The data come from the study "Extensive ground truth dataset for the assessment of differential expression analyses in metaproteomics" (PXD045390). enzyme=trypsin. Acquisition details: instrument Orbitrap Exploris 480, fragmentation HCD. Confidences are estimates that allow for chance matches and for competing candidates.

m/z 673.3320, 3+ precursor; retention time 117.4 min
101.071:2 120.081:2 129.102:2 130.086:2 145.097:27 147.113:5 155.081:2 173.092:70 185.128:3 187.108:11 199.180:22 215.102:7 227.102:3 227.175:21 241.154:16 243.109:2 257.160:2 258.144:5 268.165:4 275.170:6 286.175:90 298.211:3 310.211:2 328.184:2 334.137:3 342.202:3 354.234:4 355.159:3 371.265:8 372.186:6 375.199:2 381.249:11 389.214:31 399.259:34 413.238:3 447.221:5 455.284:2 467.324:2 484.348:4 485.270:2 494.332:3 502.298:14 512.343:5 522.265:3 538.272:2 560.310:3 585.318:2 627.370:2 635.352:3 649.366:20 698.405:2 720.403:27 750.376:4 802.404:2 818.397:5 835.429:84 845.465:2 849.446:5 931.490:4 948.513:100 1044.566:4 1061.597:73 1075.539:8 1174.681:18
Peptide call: DVLSSSEGPAPEVDLFAER [probable]
Modifications: none; Formula: C87H136N22O33; Error: +5.0 ppm; Share of listed intensity explained: 6%; Bond coverage: 8 of 18
Assignments:
ion	m/z
immonium F	120.081
a2	187.108
b2	215.102
b3	328.184
y3	375.199
y4	522.265
y9++	538.272
y5	635.352
y6	750.376
y7	849.446
y9	1075.539
Another precursor seems to contribute: TAILLDAFLNQK (2+), giving y1 147.113, b2 173.092, y2 275.170, b3 286.175, y3 389.214, b4 399.259, y4 502.298, b5 512.343, b6 627.370, y5 649.366, b7 698.405, y6 720.403, y7 835.429, y8 948.513, y9 1061.597, y10 1174.681